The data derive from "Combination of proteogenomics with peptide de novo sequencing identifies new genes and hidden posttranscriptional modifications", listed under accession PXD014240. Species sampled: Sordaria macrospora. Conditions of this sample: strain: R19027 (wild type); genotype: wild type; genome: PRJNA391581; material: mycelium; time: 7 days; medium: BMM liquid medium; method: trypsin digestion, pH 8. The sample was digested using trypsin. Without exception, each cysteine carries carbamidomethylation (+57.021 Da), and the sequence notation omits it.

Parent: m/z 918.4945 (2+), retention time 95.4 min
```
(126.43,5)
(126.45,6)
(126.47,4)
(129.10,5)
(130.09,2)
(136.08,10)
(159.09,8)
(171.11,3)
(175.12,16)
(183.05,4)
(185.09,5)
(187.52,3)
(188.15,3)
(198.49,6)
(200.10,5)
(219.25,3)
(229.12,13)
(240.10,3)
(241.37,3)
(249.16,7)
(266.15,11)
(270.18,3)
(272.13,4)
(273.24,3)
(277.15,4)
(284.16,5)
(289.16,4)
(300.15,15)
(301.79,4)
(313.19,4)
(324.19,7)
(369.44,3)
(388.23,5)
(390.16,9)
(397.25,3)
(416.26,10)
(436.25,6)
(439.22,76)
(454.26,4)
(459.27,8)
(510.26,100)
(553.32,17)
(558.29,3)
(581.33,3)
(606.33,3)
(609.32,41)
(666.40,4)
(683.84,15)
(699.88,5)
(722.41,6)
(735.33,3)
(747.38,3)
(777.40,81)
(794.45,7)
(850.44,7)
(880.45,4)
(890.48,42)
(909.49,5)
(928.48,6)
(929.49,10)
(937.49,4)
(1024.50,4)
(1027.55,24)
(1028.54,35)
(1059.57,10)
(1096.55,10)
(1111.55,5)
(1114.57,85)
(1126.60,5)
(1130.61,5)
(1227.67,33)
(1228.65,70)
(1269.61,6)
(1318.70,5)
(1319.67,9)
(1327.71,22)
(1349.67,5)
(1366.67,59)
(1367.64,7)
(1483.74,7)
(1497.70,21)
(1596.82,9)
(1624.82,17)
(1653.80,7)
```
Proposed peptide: (pyro)-QVIDAVISHIGNFAVNR - high, 99%
Molecular formula: C82H130N24O24 | Calculated monoisotopic mass: 1834.9690 Da | Mass error: +3.0 ppm | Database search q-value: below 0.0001 | Species: Sordaria macrospora
Annotated peaks:
| m/z | ion |
|---|---|
| 510.26 | b(5) |
| 1114.57 | y(10) |
| 777.40 | y(7) |
| 439.22 | b(4) |
| 890.48 | y(8) |
| 609.32 | b(6) |
| 1227.67 | y(11) |
| 1027.55 | y(9) |
| 175.12 | y(1) |
| 300.15 | int IDA |
| 229.12 | int ID |
| 1059.57 | b(10) |
| 1096.55 | y(10)-H2O |
| 459.27 | y(4) |
| 324.19 | b(3) |
| 928.48 | b(9)-H2O |
| 722.41 | b(7) |
| 909.49 | p-H2O++ |
| 388.23 | y(3) |
| 289.16 | y(2) |
| 272.13 | y(2)-NH3 |
| 581.33 | a(6) |
| 606.33 | y(5) |
| 171.11 | int AV |
Likely interfering peptide: IAQADFPDRWPTLLPSVLGVMPTGSDDQLHGALR [z=4] - b(3) 313.19, y(4) 416.26, y(5) 553.32, y(10) 1111.55, y(12) 1269.61, y(13) 1366.67, y(14) 1497.70, y(16) 1653.80